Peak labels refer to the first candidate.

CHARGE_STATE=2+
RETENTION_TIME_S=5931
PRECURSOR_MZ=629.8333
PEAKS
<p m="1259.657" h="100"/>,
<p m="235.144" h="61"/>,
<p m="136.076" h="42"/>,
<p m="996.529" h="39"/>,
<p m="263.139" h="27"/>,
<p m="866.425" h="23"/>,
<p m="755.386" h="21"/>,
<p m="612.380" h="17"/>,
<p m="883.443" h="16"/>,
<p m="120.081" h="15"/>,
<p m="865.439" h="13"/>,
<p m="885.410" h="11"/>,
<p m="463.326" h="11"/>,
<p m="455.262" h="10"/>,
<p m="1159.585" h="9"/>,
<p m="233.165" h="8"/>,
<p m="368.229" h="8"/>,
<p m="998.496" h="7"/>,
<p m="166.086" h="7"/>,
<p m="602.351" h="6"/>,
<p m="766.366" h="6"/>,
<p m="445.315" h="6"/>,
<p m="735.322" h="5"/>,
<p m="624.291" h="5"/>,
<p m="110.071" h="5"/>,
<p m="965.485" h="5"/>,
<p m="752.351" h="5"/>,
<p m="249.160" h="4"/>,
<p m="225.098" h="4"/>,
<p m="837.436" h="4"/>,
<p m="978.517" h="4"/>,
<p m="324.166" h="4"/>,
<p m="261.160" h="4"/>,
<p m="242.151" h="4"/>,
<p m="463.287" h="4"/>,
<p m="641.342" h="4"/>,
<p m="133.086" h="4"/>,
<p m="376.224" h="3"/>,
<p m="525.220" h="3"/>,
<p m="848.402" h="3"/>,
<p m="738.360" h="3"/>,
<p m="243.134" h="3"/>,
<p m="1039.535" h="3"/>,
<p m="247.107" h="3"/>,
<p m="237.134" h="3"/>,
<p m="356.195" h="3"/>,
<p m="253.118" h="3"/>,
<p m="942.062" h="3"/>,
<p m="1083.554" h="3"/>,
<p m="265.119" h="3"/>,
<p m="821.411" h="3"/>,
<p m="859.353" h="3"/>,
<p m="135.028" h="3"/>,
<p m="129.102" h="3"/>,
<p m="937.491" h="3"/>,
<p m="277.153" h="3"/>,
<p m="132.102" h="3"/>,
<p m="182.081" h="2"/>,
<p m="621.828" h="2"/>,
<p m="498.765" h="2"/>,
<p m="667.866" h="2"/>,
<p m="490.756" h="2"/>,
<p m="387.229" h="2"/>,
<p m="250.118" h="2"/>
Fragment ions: y1 132.102, y3 368.229, y4 455.262, y5 641.342, y6 755.386, y7 883.443, y8 996.529, y8++ 498.765, y9 1159.585, b2 263.139, b3 376.224, y6-NH3 738.360, y7-H2O 865.439, y8-H2O 978.517, a2 235.144, internal-SH 225.098, internal-HV 237.134, internal-LQ 242.151, internal-YL-CO 249.160, internal-YL 277.153, internal-SHV 324.166, internal-LQN 356.195, internal-NWSH 525.220, Imm-H 110.071, Imm-Y 136.076
Peptide: VYLQNWSHVL
Chance of being right: 0.99
Chemical formula: C60H87N15O15 | Error: +1.1 ppm | Matched intensity: 50% | Cleavages seen: 8 of 9 | Source protein: COP9 signalosome complex subunit 1 (GPS1, Q13098) | Protein's organism: Homo sapiens | Neutral mass: 1257.652 Da | Residues whose order the peaks leave open: H8-V9

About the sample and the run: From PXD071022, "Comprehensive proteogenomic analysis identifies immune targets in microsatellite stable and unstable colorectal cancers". The biological material was derived from Homo sapiens. Undigested sample; no protease applied. Measurements were performed with Orbitrap Ascend as the instrument.